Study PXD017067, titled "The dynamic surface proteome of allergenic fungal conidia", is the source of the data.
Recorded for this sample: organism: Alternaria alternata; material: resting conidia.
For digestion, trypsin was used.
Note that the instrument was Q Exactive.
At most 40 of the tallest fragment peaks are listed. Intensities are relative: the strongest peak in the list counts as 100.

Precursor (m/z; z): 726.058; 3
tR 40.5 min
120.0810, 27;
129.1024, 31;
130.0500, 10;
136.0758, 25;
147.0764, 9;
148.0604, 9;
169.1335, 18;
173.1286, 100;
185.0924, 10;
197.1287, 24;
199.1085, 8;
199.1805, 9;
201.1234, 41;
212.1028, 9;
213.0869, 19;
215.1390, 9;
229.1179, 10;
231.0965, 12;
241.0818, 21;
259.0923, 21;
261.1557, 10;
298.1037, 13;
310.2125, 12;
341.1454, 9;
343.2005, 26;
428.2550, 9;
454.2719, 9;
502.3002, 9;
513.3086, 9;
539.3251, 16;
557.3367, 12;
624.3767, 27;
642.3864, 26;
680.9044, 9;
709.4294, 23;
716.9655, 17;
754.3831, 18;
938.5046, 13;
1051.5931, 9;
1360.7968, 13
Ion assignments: 261.1557 y(2); 502.3002 y(4); 754.3831 y(6); 938.5046 y(8); 1051.5931 y(9); 1360.7968 y(12); 680.9044 y(12)^2; 201.1234 b(2); 129.1024 y(1)-H2O; 173.1286 a(2); 310.2125 int. PVL
Match: TVEEGAQTPVLLAIHDIQNK (prob. 90%)
Modified residues: none | Chemical formula: C95H158N26O32 | Calculated monoisotopic mass: 2175.1535 Da